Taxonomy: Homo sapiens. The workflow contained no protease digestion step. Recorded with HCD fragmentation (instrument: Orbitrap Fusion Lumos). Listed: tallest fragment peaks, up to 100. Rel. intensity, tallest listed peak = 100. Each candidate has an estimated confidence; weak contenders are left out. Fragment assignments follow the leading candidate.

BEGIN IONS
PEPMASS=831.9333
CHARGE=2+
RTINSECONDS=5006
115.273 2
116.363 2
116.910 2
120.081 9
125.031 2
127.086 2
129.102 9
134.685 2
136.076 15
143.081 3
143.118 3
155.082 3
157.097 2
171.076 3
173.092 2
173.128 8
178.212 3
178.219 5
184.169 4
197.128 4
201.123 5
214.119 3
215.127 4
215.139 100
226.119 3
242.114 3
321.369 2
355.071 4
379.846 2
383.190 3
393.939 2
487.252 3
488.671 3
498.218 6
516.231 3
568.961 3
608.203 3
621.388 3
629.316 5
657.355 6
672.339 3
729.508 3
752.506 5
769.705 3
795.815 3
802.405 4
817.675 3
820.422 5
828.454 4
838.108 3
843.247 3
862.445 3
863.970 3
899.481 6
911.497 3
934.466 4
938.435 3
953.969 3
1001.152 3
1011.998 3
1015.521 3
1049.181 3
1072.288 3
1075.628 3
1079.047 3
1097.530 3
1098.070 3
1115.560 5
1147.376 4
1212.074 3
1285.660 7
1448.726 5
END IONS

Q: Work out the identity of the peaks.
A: 215.139 is y2 +PV | 201.123 is b2 +SI | 516.231 is b5 +EDA | 629.316 is b6 +L | 828.454 is b8 +KA | 899.481 is b9 +A | 1115.560 is b11 +DT | 1285.660 is b13 +IG | 1448.726 is b14 +Y | 197.128 is y2-H2O | 498.218 is b5-H2O | 173.128 is a2 | 143.081 is int. AA | 136.076 is imm. Y

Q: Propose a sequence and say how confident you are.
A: SIEDALKAADTIGYPV - 99%

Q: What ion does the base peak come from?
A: The ion observed at m/z 215.139 is y2. It represents the last 2 residues (PV), charge 1+.

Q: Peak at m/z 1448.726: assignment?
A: The peak at m/z 1448.726 is the ion b14, which here means the first 14 residues (SIEDALKAADTIGY), charge 1+.